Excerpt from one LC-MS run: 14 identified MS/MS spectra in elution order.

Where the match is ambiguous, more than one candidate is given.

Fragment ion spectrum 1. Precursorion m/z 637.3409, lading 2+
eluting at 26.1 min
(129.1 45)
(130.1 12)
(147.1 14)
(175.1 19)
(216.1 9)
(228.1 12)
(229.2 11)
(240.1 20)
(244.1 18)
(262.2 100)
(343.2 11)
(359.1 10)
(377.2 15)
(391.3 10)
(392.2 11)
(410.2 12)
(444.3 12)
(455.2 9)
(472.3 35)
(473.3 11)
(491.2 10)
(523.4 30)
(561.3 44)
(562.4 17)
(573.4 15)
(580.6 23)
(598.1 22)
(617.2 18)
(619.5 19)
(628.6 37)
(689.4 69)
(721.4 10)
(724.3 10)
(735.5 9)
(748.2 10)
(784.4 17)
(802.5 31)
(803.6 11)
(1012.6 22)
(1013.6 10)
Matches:
1) LDNEIKALDSR, 0.99
Mass error: -0.1 ppm | Protein match: DNA repair protein RAD50 (RAD50, Q92878) | Residues: 268-278 | Organism: Homo sapiens | Observed mass: 1272.667 Da
Peaks accounted for:
(129.1 45) "?"
(130.1 12) "?"
(147.1 14) "?"
(175.1 19) "y1"
(216.1 9) "?"
(228.1 12) "?"
(229.2 11) "b2"
(240.1 20) "?"
(244.1 18) "y2-H2O"
(262.2 100) "y2"
(343.2 11) "b3"
(359.1 10) "y3-H2O"
(377.2 15) "y3"
(391.3 10) "?"
(392.2 11) "?"
(410.2 12) "?"
(444.3 12) "a4"
(455.2 9) "b4-NH3"
(472.3 35) "b4"
(473.3 11) "?"
(491.2 10) "?"
(523.4 30) "y9++"
(561.3 44) "y5"
(562.4 17) "y5 isotope"
(573.4 15) "?"
(580.6 23) "?"
(598.1 22) "?"
(617.2 18) "?"
(619.5 19) "?"
(628.6 37) "p-H2O++"
(689.4 69) "y6"
(721.4 10) "?"
(724.3 10) "?"
(735.5 9) "?"
(748.2 10) "?"
(784.4 17) "b7"
(802.5 31) "y7"
(803.6 11) "y7 isotope"
(1012.6 22) "b9"
(1013.6 10) "b9 isotope"

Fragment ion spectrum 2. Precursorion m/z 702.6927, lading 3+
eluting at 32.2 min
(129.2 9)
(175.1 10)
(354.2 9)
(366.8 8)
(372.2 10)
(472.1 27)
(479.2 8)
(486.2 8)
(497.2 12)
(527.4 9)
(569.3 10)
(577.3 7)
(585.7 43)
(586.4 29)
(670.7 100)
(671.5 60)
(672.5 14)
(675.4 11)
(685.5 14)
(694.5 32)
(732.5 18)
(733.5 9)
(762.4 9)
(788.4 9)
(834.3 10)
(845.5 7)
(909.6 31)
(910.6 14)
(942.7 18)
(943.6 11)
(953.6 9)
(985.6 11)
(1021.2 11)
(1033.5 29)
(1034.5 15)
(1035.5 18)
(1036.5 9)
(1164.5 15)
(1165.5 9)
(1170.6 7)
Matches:
1) RDVDFEGTDEPIFGKKPR, 0.90
Mass error: +1.0 ppm | Protein match: Exosome RNA helicase MTR4 (MTREX, P42285) | Residues: 64-81 | Organism: Homo sapiens | Observed mass: 2105.056 Da
Peaks accounted for:
(129.2 9) "a1"
(175.1 10) "y1"
(354.2 9) "b3-NH3"
(366.8 8) "y6++"
(372.2 10) "?"
(472.1 27) "y8++"
(479.2 8) "?"
(486.2 8) "b4"
(497.2 12) "?"
(527.4 9) "y9-H2O++"
(569.3 10) "?"
(577.3 7) "?"
(585.7 43) "y5 or y10-NH3++"
(586.4 29) "?"
(670.7 100) "?"
(671.5 60) "?"
(672.5 14) "?"
(675.4 11) "?"
(685.5 14) "?"
(694.5 32) "?"
(732.5 18) "y6"
(733.5 9) "y6 isotope"
(762.4 9) "b6"
(788.4 9) "?"
(834.3 10) "?"
(845.5 7) "y7"
(909.6 31) "?"
(910.6 14) "?"
(942.7 18) "y8"
(943.6 11) "y8 isotope"
(953.6 9) "?"
(985.6 11) "?"
(1021.2 11) "?"
(1033.5 29) "?"
(1034.5 15) "?"
(1035.5 18) "b9"
(1036.5 9) "b9 isotope"
(1164.5 15) "b10"
(1165.5 9) "b10 isotope"
(1170.6 7) "?"

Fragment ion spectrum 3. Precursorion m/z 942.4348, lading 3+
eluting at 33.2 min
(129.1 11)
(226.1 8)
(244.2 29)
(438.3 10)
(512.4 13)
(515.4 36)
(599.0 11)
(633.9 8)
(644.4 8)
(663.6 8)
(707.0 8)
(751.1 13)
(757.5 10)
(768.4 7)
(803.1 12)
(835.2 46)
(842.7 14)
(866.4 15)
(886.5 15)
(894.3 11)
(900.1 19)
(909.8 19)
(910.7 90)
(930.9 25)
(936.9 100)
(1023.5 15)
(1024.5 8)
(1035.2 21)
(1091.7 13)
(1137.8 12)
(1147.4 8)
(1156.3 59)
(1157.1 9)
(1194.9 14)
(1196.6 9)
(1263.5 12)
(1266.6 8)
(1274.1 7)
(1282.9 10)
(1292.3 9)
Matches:
1) KTAHNSEADLEESFNEHELEPSSPK, 0.99
Mass error: +1.3 ppm | Protein match: PHD finger protein 6 (PHF6, Q8IWS0) | Residues: 133-157 | Organism: Homo sapiens | Observed mass: 2824.283 Da
Peaks accounted for:
(129.1 11) "y1-H2O"
(226.1 8) "y2-H2O"
(244.2 29) "y2"
(438.3 10) "b4"
(512.4 13) "y9++"
(515.4 36) "y5"
(599.0 11) "b11++"
(633.9 8) "y11++"
(644.4 8) "y6"
(663.6 8) "b12++"
(707.0 8) "b13++"
(751.1 13) "y13++"
(757.5 10) "y7"
(768.4 7) "b7"
(803.1 12) "?"
(835.2 46) "?"
(842.7 14) "y22+++"
(866.4 15) "y23+++"
(886.5 15) "y8"
(894.3 11) "?"
(900.1 19) "y24+++"
(909.8 19) "?"
(910.7 90) "?"
(930.9 25) "?"
(936.9 100) "?"
(1023.5 15) "y9"
(1024.5 8) "y9 isotope"
(1035.2 21) "b18++"
(1091.7 13) "b19++"
(1137.8 12) "y20++"
(1147.4 8) "?"
(1156.3 59) "b20++"
(1157.1 9) "?"
(1194.9 14) "y21++"
(1196.6 9) "b11"
(1263.5 12) "y22++"
(1266.6 8) "y11"
(1274.1 7) "?"
(1282.9 10) "b23-H2O++"
(1292.3 9) "?"

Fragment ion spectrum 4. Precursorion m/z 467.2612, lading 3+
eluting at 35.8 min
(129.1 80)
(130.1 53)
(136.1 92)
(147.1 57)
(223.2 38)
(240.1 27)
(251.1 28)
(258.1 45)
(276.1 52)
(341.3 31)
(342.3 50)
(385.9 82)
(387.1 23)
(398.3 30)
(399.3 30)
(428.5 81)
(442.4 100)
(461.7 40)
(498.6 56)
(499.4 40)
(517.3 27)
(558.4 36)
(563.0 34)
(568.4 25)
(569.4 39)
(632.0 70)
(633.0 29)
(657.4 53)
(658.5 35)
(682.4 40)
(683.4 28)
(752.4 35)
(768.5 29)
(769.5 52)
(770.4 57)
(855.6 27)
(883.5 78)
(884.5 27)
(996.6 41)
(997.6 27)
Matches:
1) HLRFESILQEK, 0.99
Mass error: -0.1 ppm | Protein match: E3 ISG15--protein ligase HERC5 (HERC5, Q9UII4) | Residues: 128-138 | Organism: Homo sapiens | Observed mass: 1398.762 Da
Peaks accounted for:
(129.1 80) "y1-H2O"
(130.1 53) "?"
(136.1 92) "?"
(147.1 57) "y1"
(223.2 38) "a2"
(240.1 27) "?"
(251.1 28) "b2"
(258.1 45) "?"
(276.1 52) "y2"
(341.3 31) "?"
(342.3 50) "b5++"
(385.9 82) "b6++"
(387.1 23) "?"
(398.3 30) "?"
(399.3 30) "?"
(428.5 81) "?"
(442.4 100) "b7++"
(461.7 40) "?"
(498.6 56) "b8++"
(499.4 40) "?"
(517.3 27) "y4"
(558.4 36) "?"
(563.0 34) "b9++"
(568.4 25) "?"
(569.4 39) "?"
(632.0 70) "y10++"
(633.0 29) "?"
(657.4 53) "?"
(658.5 35) "?"
(682.4 40) "?"
(683.4 28) "?"
(752.4 35) "?"
(768.5 29) "?"
(769.5 52) "?"
(770.4 57) "b6"
(855.6 27) "?"
(883.5 78) "b7"
(884.5 27) "b7 isotope"
(996.6 41) "b8"
(997.6 27) "b8 isotope"

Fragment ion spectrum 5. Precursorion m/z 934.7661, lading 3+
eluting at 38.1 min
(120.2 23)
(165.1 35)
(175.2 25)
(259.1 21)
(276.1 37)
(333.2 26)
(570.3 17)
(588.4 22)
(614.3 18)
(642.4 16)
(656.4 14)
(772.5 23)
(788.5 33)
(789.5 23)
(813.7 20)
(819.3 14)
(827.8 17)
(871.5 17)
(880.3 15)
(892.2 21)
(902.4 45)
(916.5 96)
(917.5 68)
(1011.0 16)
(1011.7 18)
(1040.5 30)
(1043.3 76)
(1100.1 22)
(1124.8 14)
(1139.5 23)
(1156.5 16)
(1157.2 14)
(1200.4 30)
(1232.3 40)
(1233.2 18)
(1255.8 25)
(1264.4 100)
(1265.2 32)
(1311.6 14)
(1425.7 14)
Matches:
1) FQGASNLTLSETQNGDVSEETM(ox)GSRK, 0.90
Mass error: -0.3 ppm | Protein match: ATP-dependent RNA helicase DDX18 (DDX18, Q9NVP1) | Residues: 27-52 | Organism: Homo sapiens | Observed mass: 2801.276 Da
Peaks accounted for:
(120.2 23) "immonium F"
(165.1 35) "?"
(175.2 25) "?"
(259.1 21) "b2-NH3"
(276.1 37) "b2"
(333.2 26) "b3"
(570.3 17) "y10++"
(588.4 22) "b6-NH3"
(614.3 18) "?"
(642.4 16) "?"
(656.4 14) "?"
(772.5 23) "?"
(788.5 33) "?"
(789.5 23) "?"
(813.7 20) "?"
(819.3 14) "b8"
(827.8 17) "y15++"
(871.5 17) "?"
(880.3 15) "?"
(892.2 21) "y16++"
(902.4 45) "?"
(916.5 96) "b18-H2O++"
(917.5 68) "?"
(1011.0 16) "?"
(1011.7 18) "?"
(1040.5 30) "y9"
(1043.3 76) "y19++"
(1100.1 22) "?"
(1124.8 14) "?"
(1139.5 23) "y10"
(1156.5 16) "y21++"
(1157.2 14) "?"
(1200.4 30) "y22++"
(1232.3 40) "?"
(1233.2 18) "?"
(1255.8 25) "?"
(1264.4 100) "y24++"
(1265.2 32) "?"
(1311.6 14) "y12"
(1425.7 14) "y13"

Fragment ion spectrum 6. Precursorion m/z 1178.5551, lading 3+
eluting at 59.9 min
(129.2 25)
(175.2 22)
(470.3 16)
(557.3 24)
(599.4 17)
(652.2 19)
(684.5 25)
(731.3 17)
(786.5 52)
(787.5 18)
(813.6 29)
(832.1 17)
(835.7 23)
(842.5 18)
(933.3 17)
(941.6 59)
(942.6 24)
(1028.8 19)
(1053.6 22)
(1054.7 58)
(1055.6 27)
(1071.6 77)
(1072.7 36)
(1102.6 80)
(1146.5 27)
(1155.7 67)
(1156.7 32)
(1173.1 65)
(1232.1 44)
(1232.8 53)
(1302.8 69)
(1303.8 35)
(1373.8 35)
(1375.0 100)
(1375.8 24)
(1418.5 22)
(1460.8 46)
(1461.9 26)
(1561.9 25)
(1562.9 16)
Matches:
1) KTPEGDASPSTPEENETTTTSAFTIQEYFAKR, 0.90
Mass error: -1.3 ppm | Protein match: PIN2/TERF1-interacting telomerase inhibitor 1 (PINX1, Q96BK5) | Residues: 154-185 | Organism: Homo sapiens | Observed mass: 3532.643 Da
Peaks accounted for:
(129.2 25) "?"
(175.2 22) "y1"
(470.3 16) "?"
(557.3 24) "?"
(599.4 17) "?"
(652.2 19) "y10++"
(684.5 25) "y5"
(731.3 17) "y12++"
(786.5 52) "b8"
(787.5 18) "b8 isotope"
(813.6 29) "y6"
(832.1 17) "y14++"
(835.7 23) "b16++"
(842.5 18) "?"
(933.3 17) "y16++"
(941.6 59) "y7"
(942.6 24) "y7 isotope"
(1028.8 19) "b20-H2O++"
(1053.6 22) "b11-H2O"
(1054.7 58) "y8"
(1055.6 27) "y8 isotope"
(1071.6 77) "b11"
(1072.7 36) "b11 isotope"
(1102.6 80) "y30+++"
(1146.5 27) "?"
(1155.7 67) "y9"
(1156.7 32) "y9 isotope"
(1173.1 65) "?"
(1232.1 44) "y21++"
(1232.8 53) "?"
(1302.8 69) "y10"
(1303.8 35) "y10 isotope"
(1373.8 35) "y11"
(1375.0 100) "y24++"
(1375.8 24) "?"
(1418.5 22) "y25++"
(1460.8 46) "y12"
(1461.9 26) "y12 isotope"
(1561.9 25) "y13"
(1562.9 16) "y13 isotope"

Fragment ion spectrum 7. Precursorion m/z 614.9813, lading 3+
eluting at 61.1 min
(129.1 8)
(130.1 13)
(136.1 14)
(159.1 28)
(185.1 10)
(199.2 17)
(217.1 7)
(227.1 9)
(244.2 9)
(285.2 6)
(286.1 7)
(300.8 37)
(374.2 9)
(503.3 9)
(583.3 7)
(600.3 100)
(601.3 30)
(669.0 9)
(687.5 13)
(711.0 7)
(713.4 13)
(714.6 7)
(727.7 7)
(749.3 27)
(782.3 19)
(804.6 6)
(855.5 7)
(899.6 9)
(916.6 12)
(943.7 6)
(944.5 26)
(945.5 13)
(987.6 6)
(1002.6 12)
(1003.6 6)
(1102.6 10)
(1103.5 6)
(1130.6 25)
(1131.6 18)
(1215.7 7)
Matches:
1) FNRYYSLWIPEQAR, 0.90
Mass error: +0.4 ppm | Protein match: Nucleolar pre-ribosomal-associated protein 1 (URB1, O60287) | Residues: 855-868 | Organism: Homo sapiens | Observed mass: 1841.922 Da
Peaks accounted for:
(129.1 8) "?"
(130.1 13) "?"
(136.1 14) "immonium Y"
(159.1 28) "immonium W"
(185.1 10) "?"
(199.2 17) "?"
(217.1 7) "?"
(227.1 9) "?"
(244.2 9) "b2-H2O"
(285.2 6) "?"
(286.1 7) "?"
(300.8 37) "y5++"
(374.2 9) "y3"
(503.3 9) "y4"
(583.3 7) "y5-NH3"
(600.3 100) "y5"
(601.3 30) "y5 isotope"
(669.0 9) "?"
(687.5 13) "?"
(711.0 7) "?"
(713.4 13) "y6"
(714.6 7) "y6 isotope"
(727.7 7) "?"
(749.3 27) "?"
(782.3 19) "?"
(804.6 6) "?"
(855.5 7) "?"
(899.6 9) "y7"
(916.6 12) "?"
(943.7 6) "?"
(944.5 26) "b7"
(945.5 13) "b7 isotope"
(987.6 6) "?"
(1002.6 12) "?"
(1003.6 6) "?"
(1102.6 10) "a8"
(1103.5 6) "?"
(1130.6 25) "b8"
(1131.6 18) "b8 isotope"
(1215.7 7) "a9"

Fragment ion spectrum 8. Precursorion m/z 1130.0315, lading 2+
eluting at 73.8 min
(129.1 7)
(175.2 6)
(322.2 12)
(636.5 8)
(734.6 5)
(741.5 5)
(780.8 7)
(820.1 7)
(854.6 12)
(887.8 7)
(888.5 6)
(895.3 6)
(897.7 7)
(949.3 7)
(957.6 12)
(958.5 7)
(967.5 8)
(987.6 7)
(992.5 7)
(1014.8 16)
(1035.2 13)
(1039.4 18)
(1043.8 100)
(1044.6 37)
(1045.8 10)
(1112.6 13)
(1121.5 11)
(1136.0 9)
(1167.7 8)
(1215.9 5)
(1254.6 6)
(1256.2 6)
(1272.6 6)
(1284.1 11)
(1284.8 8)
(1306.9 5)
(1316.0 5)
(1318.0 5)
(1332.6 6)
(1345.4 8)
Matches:
1) APSLTNDEVEEFRAYFNEK, 0.90
Mass error: -0.3 ppm | Protein match: Probable ATP-dependent RNA helicase DDX10 (DDX10, Q13206) | Residues: 537-555 | Organism: Homo sapiens | Observed mass: 2258.048 Da
Peaks accounted for:
(129.1 7) "y1-H2O"
(175.2 6) "?"
(322.2 12) "?"
(636.5 8) "?"
(734.6 5) "?"
(741.5 5) "?"
(780.8 7) "?"
(820.1 7) "?"
(854.6 12) "?"
(887.8 7) "?"
(888.5 6) "?"
(895.3 6) "y14++"
(897.7 7) "?"
(949.3 7) "?"
(957.6 12) "?"
(958.5 7) "?"
(967.5 8) "?"
(987.6 7) "?"
(992.5 7) "b17++"
(1014.8 16) "?"
(1035.2 13) "?"
(1039.4 18) "b10-NH3"
(1043.8 100) "?"
(1044.6 37) "?"
(1045.8 10) "?"
(1112.6 13) "?"
(1121.5 11) "?"
(1136.0 9) "?"
(1167.7 8) "b11-H2O"
(1215.9 5) "?"
(1254.6 6) "?"
(1256.2 6) "?"
(1272.6 6) "?"
(1284.1 11) "?"
(1284.8 8) "?"
(1306.9 5) "?"
(1316.0 5) "?"
(1318.0 5) "?"
(1332.6 6) "?"
(1345.4 8) "?"

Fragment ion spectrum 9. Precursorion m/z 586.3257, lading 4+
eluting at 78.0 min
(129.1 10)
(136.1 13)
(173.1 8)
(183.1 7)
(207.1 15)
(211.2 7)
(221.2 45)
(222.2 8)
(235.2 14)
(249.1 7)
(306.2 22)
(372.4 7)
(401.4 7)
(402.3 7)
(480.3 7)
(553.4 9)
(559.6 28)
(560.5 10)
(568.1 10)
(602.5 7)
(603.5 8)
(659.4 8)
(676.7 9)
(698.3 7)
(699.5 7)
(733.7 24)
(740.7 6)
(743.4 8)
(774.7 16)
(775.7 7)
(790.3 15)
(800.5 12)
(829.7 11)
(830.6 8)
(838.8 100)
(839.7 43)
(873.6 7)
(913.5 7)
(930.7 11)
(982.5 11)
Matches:
1) TFSFAIPLIEKLHGELQDRK, 0.90
Mass error: -2.4 ppm | Protein match: Nucleolar RNA helicase 2 (DDX21, Q9NR30) | Residues: 237-256 | Organism: Homo sapiens | Observed mass: 2341.274 Da
Peaks accounted for:
(129.1 10) "y1-H2O"
(136.1 13) "?"
(173.1 8) "?"
(183.1 7) "?"
(207.1 15) "?"
(211.2 7) "?"
(221.2 45) "a2"
(222.2 8) "?"
(235.2 14) "?"
(249.1 7) "b2"
(306.2 22) "?"
(372.4 7) "?"
(401.4 7) "y3-NH3"
(402.3 7) "?"
(480.3 7) "?"
(553.4 9) "?"
(559.6 28) "y14+++"
(560.5 10) "?"
(568.1 10) "?"
(602.5 7) "?"
(603.5 8) "y10-H2O++"
(659.4 8) "y5"
(676.7 9) "y11++"
(698.3 7) "?"
(699.5 7) "?"
(733.7 24) "y12++"
(740.7 6) "b13-H2O++"
(743.4 8) "?"
(774.7 16) "?"
(775.7 7) "?"
(790.3 15) "y13++"
(800.5 12) "?"
(829.7 11) "y14-H2O++"
(830.6 8) "?"
(838.8 100) "y14++"
(839.7 43) "?"
(873.6 7) "?"
(913.5 7) "?"
(930.7 11) "y16++"
(982.5 11) "y8"

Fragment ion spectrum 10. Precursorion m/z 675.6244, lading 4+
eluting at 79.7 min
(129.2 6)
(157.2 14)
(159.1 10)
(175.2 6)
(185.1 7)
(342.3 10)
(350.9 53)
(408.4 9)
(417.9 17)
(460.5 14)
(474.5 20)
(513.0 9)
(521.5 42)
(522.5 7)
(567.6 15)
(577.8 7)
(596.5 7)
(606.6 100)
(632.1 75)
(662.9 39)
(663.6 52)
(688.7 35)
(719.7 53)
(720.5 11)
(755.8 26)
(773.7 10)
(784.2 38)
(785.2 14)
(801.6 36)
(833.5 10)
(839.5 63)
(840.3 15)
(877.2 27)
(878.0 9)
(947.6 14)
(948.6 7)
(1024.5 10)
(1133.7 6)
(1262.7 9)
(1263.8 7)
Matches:
1) ALNHLREIWELIGIPEDQRLQR, 0.99
Mass error: +0.7 ppm | Protein match: Protein regulator of cytokinesis 1 (PRC1, O43663) | Residues: 18-39 | Organism: Homo sapiens | Observed mass: 2698.468 Da
Peaks accounted for:
(129.2 6) "?"
(157.2 14) "a2 or y1-H2O"
(159.1 10) "immonium W"
(175.2 6) "y1"
(185.1 7) "b2"
(342.3 10) "?"
(350.9 53) "y5++"
(408.4 9) "y6++"
(417.9 17) "b7++"
(460.5 14) "?"
(474.5 20) "b8++"
(513.0 9) "?"
(521.5 42) "y8++"
(522.5 7) "?"
(567.6 15) "b9++"
(577.8 7) "y9++"
(596.5 7) "?"
(606.6 100) "y10++"
(632.1 75) "b10++"
(662.9 39) "y11++"
(663.6 52) "?"
(688.7 35) "b11++"
(719.7 53) "y12++"
(720.5 11) "?"
(755.8 26) "y18+++"
(773.7 10) "b13++"
(784.2 38) "y13++"
(785.2 14) "?"
(801.6 36) "y19+++"
(833.5 10) "?"
(839.5 63) "y20+++"
(840.3 15) "?"
(877.2 27) "y14++"
(878.0 9) "?"
(947.6 14) "b8"
(948.6 7) "b8 isotope"
(1024.5 10) "y8-NH3"
(1133.7 6) "b9"
(1262.7 9) "b10"
(1263.8 7) "b10 isotope"

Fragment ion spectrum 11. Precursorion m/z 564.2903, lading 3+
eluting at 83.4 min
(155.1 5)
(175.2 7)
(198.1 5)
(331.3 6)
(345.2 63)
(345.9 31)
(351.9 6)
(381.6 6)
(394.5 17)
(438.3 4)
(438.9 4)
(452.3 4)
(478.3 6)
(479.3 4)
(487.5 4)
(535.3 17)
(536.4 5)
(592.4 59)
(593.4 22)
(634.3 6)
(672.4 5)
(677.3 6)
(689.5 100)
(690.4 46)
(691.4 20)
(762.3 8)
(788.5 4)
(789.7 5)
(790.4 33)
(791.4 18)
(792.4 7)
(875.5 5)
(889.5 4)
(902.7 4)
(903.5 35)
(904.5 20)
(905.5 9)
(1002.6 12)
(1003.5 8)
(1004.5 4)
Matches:
1) LECELEALVGRMEAK, 0.99
Mass error: +3.6 ppm | Protein match: Centrosomal protein of 57 kDa (CEP57, Q86XR8) | Residues: 397-411 | Organism: Homo sapiens | Observed mass: 1689.849 Da
Peaks accounted for:
(155.1 5) "?"
(175.2 7) "?"
(198.1 5) "?"
(331.3 6) "?"
(345.2 63) "?"
(345.9 31) "?"
(351.9 6) "?"
(381.6 6) "?"
(394.5 17) "b7++"
(438.3 4) "?"
(438.9 4) "?"
(452.3 4) "y8++"
(478.3 6) "y4"
(479.3 4) "?"
(487.5 4) "?"
(535.3 17) "?"
(536.4 5) "?"
(592.4 59) "?"
(593.4 22) "?"
(634.3 6) "y5"
(672.4 5) "?"
(677.3 6) "?"
(689.5 100) "?"
(690.4 46) "?"
(691.4 20) "y6"
(762.3 8) "?"
(788.5 4) "?"
(789.7 5) "y14++"
(790.4 33) "y7"
(791.4 18) "y7 isotope"
(792.4 7) "?"
(875.5 5) "?"
(889.5 4) "?"
(902.7 4) "?"
(903.5 35) "y8"
(904.5 20) "y8 isotope"
(905.5 9) "?"
(1002.6 12) "?"
(1003.5 8) "?"
(1004.5 4) "?"

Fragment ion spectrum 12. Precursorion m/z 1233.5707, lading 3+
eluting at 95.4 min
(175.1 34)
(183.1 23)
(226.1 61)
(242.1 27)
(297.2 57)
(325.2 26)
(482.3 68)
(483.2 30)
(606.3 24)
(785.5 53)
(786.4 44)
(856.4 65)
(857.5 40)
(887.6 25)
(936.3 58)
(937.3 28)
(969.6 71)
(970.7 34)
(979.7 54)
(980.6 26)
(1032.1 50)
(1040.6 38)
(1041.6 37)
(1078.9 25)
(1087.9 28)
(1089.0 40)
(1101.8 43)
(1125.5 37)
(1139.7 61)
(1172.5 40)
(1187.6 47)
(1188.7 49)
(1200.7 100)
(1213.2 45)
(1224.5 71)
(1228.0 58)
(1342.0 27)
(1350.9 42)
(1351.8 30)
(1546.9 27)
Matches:
1) (ac)-AAGGGGSCDPLAPAGVPCAFSPHSQAYFALASTDGHLR, 0.90
Mass error: -3.8 ppm | Protein match: WD repeat-containing protein 43 (WDR43, Q15061) | Residues: 2-39 | Organism: Homo sapiens | Observed mass: 3697.690 Da
Peaks accounted for:
(175.1 34) "y1"
(183.1 23) "?"
(226.1 61) "?"
(242.1 27) "b3"
(297.2 57) "?"
(325.2 26) "?"
(482.3 68) "y4"
(483.2 30) "y4 isotope"
(606.3 24) "?"
(785.5 53) "y7"
(786.4 44) "?"
(856.4 65) "y8"
(857.5 40) "y8 isotope"
(887.6 25) "y16++"
(936.3 58) "y17++"
(937.3 28) "?"
(969.6 71) "y9"
(970.7 34) "y9 isotope"
(979.7 54) "y18++"
(980.6 26) "?"
(1032.1 50) "b23++"
(1040.6 38) "y10"
(1041.6 37) "?"
(1078.9 25) "?"
(1087.9 28) "?"
(1089.0 40) "y20++"
(1101.8 43) "?"
(1125.5 37) "?"
(1139.7 61) "b25++"
(1172.5 40) "y36+++"
(1187.6 47) "y11"
(1188.7 49) "y22++"
(1200.7 100) "?"
(1213.2 45) "?"
(1224.5 71) "b15"
(1228.0 58) "p-H2O+++"
(1342.0 27) "y26-H2O++ or y26-NH3++"
(1350.9 42) "y26++ or y12"
(1351.8 30) "?"
(1546.9 27) "?"

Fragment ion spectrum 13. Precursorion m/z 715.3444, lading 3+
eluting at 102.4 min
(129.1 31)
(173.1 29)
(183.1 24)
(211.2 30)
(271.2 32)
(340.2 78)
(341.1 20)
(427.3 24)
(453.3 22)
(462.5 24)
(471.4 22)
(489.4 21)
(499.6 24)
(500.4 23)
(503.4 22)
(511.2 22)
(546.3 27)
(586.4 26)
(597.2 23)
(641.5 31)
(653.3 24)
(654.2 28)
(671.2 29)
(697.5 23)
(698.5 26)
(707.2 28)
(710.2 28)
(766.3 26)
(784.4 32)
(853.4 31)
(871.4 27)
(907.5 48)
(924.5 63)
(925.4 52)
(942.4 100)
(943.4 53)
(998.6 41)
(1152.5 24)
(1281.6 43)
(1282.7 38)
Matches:
1) GPSENGELSAPLELGSMVNGVS, 0.90
Mass error: +0.5 ppm | Protein match: RNA-binding protein FXR2 (FXR2, P51116) | Residues: 652-673 | Organism: Homo sapiens | Observed mass: 2143.011 Da
Peaks accounted for:
(129.1 31) "?"
(173.1 29) "?"
(183.1 24) "?"
(211.2 30) "?"
(271.2 32) "?"
(340.2 78) "?"
(341.1 20) "?"
(427.3 24) "?"
(453.3 22) "?"
(462.5 24) "?"
(471.4 22) "?"
(489.4 21) "?"
(499.6 24) "?"
(500.4 23) "?"
(503.4 22) "?"
(511.2 22) "b11-H2O++"
(546.3 27) "?"
(586.4 26) "?"
(597.2 23) "?"
(641.5 31) "b13++"
(653.3 24) "b7-H2O"
(654.2 28) "b7-NH3"
(671.2 29) "b7"
(697.5 23) "?"
(698.5 26) "?"
(707.2 28) "?"
(710.2 28) "?"
(766.3 26) "b8-H2O"
(784.4 32) "b8"
(853.4 31) "b9-H2O"
(871.4 27) "b9"
(907.5 48) "?"
(924.5 63) "b10-H2O"
(925.4 52) "?"
(942.4 100) "b10"
(943.4 53) "b10 isotope"
(998.6 41) "?"
(1152.5 24) "b12"
(1281.6 43) "b13"
(1282.7 38) "b13 isotope"

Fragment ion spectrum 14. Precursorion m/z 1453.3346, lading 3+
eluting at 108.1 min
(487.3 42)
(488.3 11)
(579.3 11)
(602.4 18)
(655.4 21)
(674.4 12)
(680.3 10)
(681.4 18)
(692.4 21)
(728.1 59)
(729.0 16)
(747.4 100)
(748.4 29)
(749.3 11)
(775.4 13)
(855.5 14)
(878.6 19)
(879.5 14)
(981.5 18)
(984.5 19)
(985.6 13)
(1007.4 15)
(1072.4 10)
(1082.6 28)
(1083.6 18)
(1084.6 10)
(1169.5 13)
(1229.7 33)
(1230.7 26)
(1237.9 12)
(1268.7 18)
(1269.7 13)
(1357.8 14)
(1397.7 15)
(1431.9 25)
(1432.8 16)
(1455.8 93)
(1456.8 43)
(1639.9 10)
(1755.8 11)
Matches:
1) FGMDKIYEGQVEVTGDEYNVESIDGQPGAFTCYLDAGLAR, 0.90
Mass error: -0.3 ppm | Protein match: Large ribosomal subunit protein uL18 (RPL5, P46777) | Residues: 113-152 | Organism: Homo sapiens | Observed mass: 4356.982 Da
Peaks accounted for:
(487.3 42) "y5"
(488.3 11) "y5 isotope"
(579.3 11) "b5"
(602.4 18) "y6"
(655.4 21) "?"
(674.4 12) "b6-H2O"
(680.3 10) "?"
(681.4 18) "?"
(692.4 21) "b6"
(728.1 59) "y14++"
(729.0 16) "?"
(747.4 100) "?"
(748.4 29) "?"
(749.3 11) "?"
(775.4 13) "?"
(855.5 14) "b7"
(878.6 19) "y8"
(879.5 14) "y8 isotope"
(981.5 18) "y9"
(984.5 19) "b8"
(985.6 13) "b8 isotope"
(1007.4 15) "?"
(1072.4 10) "?"
(1082.6 28) "y10"
(1083.6 18) "y10 isotope"
(1084.6 10) "?"
(1169.5 13) "b10"
(1229.7 33) "y11"
(1230.7 26) "?"
(1237.9 12) "?"
(1268.7 18) "b11"
(1269.7 13) "b11 isotope"
(1357.8 14) "y13"
(1397.7 15) "b12"
(1431.9 25) "y27++"
(1432.8 16) "?"
(1455.8 93) "?"
(1456.8 43) "?"
(1639.9 10) "y16"
(1755.8 11) "?"

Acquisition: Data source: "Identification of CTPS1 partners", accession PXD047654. Organism(s): Homo sapiens. The study asks which proteins associate with the CTP synthetase CTPS1. GFP-tagged CTPS1 or GFP alone was stably expressed in CTPS1-knockout HEK293T cells and pulled down with anti-GFP beads for interactor identification by LC-MS/MS, with four independent samples per bait. Sample details: strain: HEK293T; material: cells; extract: GFP-Trap immunoprecipitate, on-bead tryptic digest. The proteins had been digested by trypsin. The instrument in this experiment was Orbitrap Fusion; ions were fragmented by HCD. Fragments were measured at unit resolution, so match them within 0.5 m/z.